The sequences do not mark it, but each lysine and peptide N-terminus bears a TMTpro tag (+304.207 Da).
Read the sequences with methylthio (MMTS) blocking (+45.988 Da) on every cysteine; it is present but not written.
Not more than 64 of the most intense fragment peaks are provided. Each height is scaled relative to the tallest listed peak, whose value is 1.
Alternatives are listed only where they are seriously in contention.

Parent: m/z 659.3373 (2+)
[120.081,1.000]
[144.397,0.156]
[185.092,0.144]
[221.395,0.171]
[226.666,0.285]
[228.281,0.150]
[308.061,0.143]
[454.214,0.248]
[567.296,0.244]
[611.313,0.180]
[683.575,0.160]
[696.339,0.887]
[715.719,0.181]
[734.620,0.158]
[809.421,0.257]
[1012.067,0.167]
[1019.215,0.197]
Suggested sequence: CLELFTEL 95%
Mods: only the fixed ones | Precursor error: -6.1 ppm | Intensity explained: 56% | Backbone bonds with an ion: 4 of 7 | Protein: Heat shock protein HSP 90-alpha (HSP90AA1, P07900) | Protein positions: 420-427 | Taxon: Homo sapiens | Observed mass: 1316.660 Da
Labelled peaks:
- imm F, 120.081
- b1, 454.214
- b2, 567.296
- b3, 696.339
- b4, 809.421

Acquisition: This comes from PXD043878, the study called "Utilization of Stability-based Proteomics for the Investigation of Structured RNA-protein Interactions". The sample material stems from Homo sapiens. The peptides come from proteins digested with trypsin. Acquisition: HCD on Orbitrap Exploris 480.